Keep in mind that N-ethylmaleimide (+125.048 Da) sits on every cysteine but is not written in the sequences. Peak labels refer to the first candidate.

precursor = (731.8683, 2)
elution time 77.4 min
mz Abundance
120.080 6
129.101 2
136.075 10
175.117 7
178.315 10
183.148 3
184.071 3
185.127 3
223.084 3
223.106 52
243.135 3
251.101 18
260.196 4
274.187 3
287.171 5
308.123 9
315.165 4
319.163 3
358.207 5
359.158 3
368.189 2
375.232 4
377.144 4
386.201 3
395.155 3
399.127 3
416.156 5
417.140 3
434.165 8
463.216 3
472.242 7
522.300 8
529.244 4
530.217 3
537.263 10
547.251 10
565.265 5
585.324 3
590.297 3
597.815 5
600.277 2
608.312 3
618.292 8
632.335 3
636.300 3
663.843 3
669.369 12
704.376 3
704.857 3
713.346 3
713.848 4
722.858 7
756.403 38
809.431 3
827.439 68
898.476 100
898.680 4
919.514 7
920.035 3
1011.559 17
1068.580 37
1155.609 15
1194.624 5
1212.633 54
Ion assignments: 175.12 = y1+, 274.19 = y2+, 375.23 = y3+, 522.30 = y4+, 669.37 = y5+, 756.40 = y6+, 827.44 = y7+, 898.48 = y8+, 1011.56 = y9+, 1068.58 = y10+, 1155.61 = y11+, 1212.63 = y12+, 251.10 = b2+, 308.12 = b3+, 395.16 = b4+, 565.27 = b6+, 636.30 = b7+, 358.21 = y3-NH3+, 809.43 = y7-H2O+, 1194.62 = y12-H2O+, 597.82 = y12-H2O++, 377.14 = b4-H2O+, 434.17 = b5-H2O+, 547.25 = b6-H2O+, 618.29 = b7-H2O+, 223.11 = a2+, 537.26 = a6+, 722.86 = precursor-H2O++, 185.13 = int(LA), 315.17 = int(GSGL), 120.08 = immonium F, 136.08 = immonium Y
Possible peptides:
- SYGSGLAASFFTVR (very high)
Mass error: -2.2 ppm | Backbone bonds with an ion: 12 of 13 | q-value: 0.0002 | Measured neutral mass: 1461.722 Da

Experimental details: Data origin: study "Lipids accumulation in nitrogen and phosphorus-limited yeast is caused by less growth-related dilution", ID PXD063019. The study's record names Yarrowia lipolytica and Rhodotorula toruloides. The sample: strain: IFO0880; material: cells; method: label-free data-dependent acquisition, Orbitrap Fusion Lumos. Enzymatic digestion was performed using trypsin. Dissociation method: HCD.